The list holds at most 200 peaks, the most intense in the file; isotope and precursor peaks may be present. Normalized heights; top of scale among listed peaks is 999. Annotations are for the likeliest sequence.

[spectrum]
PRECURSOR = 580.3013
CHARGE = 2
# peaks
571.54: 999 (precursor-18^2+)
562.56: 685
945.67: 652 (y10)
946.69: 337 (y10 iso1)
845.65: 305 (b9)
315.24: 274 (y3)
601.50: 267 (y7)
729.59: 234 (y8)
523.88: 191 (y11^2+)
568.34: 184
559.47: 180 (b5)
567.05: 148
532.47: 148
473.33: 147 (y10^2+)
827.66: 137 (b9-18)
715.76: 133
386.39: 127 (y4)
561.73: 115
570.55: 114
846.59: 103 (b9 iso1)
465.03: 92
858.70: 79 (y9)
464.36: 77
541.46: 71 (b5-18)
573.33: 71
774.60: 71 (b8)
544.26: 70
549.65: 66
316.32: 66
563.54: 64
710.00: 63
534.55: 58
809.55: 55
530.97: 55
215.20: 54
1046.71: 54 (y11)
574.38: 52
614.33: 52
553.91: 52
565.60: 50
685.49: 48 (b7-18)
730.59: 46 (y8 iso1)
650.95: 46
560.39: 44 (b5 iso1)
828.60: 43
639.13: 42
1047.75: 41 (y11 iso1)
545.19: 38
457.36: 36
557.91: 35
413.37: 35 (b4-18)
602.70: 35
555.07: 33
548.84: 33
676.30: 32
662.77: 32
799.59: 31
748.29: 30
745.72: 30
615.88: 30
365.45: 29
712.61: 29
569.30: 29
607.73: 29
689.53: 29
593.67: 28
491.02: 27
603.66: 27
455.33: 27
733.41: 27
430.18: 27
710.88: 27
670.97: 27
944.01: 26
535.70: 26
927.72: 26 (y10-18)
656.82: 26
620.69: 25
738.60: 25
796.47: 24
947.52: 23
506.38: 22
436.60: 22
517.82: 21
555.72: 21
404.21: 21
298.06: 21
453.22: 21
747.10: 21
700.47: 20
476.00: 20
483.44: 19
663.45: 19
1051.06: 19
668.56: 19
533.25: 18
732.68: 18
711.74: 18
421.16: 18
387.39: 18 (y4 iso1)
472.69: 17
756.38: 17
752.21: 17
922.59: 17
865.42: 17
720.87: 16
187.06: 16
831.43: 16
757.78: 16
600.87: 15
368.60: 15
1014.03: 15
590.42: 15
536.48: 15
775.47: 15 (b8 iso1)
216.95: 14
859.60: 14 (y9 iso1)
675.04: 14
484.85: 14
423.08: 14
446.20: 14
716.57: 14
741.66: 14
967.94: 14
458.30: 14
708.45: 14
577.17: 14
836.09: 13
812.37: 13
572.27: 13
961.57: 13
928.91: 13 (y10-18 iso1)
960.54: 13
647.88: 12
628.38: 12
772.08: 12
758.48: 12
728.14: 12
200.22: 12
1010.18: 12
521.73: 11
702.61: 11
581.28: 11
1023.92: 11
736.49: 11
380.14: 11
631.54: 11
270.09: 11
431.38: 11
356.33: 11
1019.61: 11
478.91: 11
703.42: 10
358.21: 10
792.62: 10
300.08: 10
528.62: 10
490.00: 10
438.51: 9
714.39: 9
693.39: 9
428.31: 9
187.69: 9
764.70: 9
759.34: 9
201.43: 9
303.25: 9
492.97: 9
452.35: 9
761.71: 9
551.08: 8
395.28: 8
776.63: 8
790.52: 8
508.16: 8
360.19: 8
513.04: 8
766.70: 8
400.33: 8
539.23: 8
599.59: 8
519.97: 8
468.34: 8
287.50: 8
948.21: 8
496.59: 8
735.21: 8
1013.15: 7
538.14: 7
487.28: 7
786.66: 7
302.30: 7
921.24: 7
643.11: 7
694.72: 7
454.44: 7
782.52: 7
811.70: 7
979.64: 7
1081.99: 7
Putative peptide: ITSEQGSAAPAK
Confidence in the match: secure
Lower-ranked matches: nothing close
Mods: none | Formula: C48H82N14O19 | Precursor error: -0.0 ppm | Intensity explained: 48% | Cleavages seen: 7 of 11 | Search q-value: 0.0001 | Observed mass: 1158.588 Da

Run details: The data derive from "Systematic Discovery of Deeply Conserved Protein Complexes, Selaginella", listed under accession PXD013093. Sample source (organism): Selaginella moellendorffii. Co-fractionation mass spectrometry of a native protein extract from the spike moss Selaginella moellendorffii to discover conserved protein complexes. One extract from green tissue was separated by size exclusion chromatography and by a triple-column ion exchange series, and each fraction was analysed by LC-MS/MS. Experimental condition: run type: fraction series; material: green tissue; extract: native protein extract, size exclusion chromatography; fraction: SEC fraction 20. The protease here was trypsin. The data come from Orbitrap Fusion Lumos. MS2 resolution: low (0.5 m/z tolerance).